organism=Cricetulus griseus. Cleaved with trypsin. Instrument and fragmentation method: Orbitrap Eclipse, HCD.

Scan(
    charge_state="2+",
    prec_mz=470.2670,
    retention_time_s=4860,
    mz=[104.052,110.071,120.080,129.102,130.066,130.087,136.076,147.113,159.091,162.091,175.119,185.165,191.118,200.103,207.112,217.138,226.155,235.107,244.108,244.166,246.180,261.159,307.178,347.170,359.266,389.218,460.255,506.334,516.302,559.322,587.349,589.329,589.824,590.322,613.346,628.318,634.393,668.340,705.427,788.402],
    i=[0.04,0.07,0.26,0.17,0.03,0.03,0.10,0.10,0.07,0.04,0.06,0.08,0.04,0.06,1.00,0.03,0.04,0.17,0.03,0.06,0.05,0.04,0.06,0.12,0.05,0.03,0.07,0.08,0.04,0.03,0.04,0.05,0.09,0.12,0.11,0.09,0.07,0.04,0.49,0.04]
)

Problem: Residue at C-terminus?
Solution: K, that is, lysine.

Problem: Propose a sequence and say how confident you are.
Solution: SFAQFLVK (99%)

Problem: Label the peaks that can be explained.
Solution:
| m/z | ion |
|---|---|
| 120.080 | imm F |
| 129.102 | y1-H2O |
| 130.087 | y1-NH3 |
| 147.113 | y1 |
| 200.103 | int AQ |
| 207.112 | a2 |
| 235.107 | b2 |
| 246.180 | y2 |
| 261.159 | int FL |
| 347.170 | int FAQ |
| 359.266 | y3 |
| 389.218 | int QFL |
| 460.255 | int AQFL |
| 506.334 | y4 |
| 634.393 | y5 |
| 705.427 | y6 |

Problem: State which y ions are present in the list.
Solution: y1, y2, y3, y4, y5 and y6.

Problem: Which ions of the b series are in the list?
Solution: b2.